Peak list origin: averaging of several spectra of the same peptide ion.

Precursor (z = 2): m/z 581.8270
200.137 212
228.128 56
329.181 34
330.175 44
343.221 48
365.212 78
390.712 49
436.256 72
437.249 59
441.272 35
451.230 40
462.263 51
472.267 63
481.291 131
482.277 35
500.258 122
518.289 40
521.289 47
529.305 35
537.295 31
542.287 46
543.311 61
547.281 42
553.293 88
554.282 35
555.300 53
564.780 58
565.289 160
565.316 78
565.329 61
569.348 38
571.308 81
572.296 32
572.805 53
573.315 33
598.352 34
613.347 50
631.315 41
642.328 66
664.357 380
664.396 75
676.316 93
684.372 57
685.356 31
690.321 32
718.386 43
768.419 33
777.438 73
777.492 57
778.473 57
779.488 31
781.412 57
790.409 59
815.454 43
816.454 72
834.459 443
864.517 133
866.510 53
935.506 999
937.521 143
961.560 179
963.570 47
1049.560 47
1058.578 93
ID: NITGLVEAFAK
Probability correct: 0.99
Next best: none
Modified residues: none; Molecular formula: C53H87N13O16; Monoisotopic mass: 1161.6394 Da; Share of listed intensity explained: 48%; Bond coverage: 7 of 10; Order taken from the database: N1-I2, F9-K11
What each peak is:
m/z 200.14: a(2)
m/z 228.13: b(2)
m/z 329.18: b(3)
m/z 365.21: y(3)
m/z 436.26: y(4)
m/z 547.28: y(5)-18
m/z 565.29: y(5)
m/z 572.81: prec-18^2
m/z 573.32: prec-18^2+i
m/z 598.35: b(6)
m/z 664.36: y(6)
m/z 777.44: y(7)
m/z 816.45: y(8)-18
m/z 834.46: y(8)
m/z 935.51: y(9)

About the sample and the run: Sample: Zea mays. Fragmentation was carried out by CID.